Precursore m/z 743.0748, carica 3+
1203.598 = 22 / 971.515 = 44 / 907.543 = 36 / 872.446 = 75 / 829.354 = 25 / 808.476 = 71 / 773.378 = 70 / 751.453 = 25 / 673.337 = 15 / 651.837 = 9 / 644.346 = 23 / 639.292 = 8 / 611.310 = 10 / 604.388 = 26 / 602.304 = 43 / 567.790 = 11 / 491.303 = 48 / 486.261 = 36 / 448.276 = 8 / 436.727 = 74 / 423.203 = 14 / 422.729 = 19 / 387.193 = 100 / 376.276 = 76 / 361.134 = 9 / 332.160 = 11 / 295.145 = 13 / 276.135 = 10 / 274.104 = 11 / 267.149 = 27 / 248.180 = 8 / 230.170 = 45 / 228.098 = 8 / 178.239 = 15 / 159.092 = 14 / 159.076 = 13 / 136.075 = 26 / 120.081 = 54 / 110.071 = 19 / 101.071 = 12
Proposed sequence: [TMT6plex]-HYAGDVVYSVVGFIDK[TMT6plex] - high
Calculated monoisotopic mass: 2226.2090 Da
Precursor mass error: -2.9 ppm
Backbone bonds with an ion: 11 of 15
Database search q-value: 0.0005
Measured neutral mass: 2226.203 Da
Stretches of unproven order: H1-D5
Identified fragments: 387.193 b5^2; 376.276 y1; 872.446 b6; 436.727 b6^2; 808.476 y5; 773.378 b5; 120.081 Imm-F; 491.303 y2; 230.170 whole tag; 971.515 b7; 602.304 b9-H2O^2; 486.261 b7^2; 907.543 y6; 136.075 Imm-Y; 604.388 y3; 751.453 y4; 1203.598 b9-H2O; 110.071 Imm-H; 567.790 b8^2; 611.310 b9^2; 651.837 b10-H2O^2

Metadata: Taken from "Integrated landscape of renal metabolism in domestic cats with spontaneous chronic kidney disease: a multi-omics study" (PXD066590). The sample was taken from Felis catus. Conditions of this sample: material: kidney medulla. Proteins were subjected to digestion with trypsin. Source instrument: Orbitrap Fusion Lumos.